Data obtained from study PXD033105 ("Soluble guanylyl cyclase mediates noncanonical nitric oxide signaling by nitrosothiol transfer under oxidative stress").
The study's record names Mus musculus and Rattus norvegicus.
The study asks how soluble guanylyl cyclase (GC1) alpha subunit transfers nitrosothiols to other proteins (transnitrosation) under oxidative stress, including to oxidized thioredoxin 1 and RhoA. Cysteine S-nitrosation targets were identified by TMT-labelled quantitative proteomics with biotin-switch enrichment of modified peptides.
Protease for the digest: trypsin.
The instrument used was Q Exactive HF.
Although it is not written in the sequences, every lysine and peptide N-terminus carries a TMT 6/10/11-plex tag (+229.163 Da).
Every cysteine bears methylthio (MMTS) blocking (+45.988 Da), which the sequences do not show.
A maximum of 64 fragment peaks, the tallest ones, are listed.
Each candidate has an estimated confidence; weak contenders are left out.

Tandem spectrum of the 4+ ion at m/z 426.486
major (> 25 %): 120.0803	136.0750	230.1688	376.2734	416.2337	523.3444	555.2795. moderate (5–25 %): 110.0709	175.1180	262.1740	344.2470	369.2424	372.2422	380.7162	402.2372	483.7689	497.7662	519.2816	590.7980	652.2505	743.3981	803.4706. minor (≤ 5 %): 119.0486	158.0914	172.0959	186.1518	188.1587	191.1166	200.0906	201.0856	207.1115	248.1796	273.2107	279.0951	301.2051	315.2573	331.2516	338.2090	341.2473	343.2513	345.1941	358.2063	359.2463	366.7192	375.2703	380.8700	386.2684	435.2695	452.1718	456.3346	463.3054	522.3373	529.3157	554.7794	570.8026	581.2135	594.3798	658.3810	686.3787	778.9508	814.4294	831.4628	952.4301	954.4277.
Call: RPGYGAYDAFK (99%)
PTMs: only the fixed ones
Molecular formula: C74[13C]8H121N17[15N]2O20
Explained intensity: 74%
Protein: Eukaryotic translation initiation factor 2 subunit 1 (Eif2s1, Q6ZWX6)
Residues: 144-154
Order not shown by the fragments: P2-G5
Marked peaks:
555.2795,b8^2
376.2734,y1
120.0803,immonium F
136.0750,immonium Y
523.3444,y2
230.1688,intact tag
416.2337,b6^2
497.7662,b7^2
590.7980,b9^2
380.7162,b5^2
262.1740,y2^2
743.3981,b5-17
803.4706,a6
814.4294,b6-17
831.4628,b6
386.2684,b1
686.3787,b4-17
594.3798,y3
279.0951,YD internal
359.2463,y1-17
522.3373,b3-18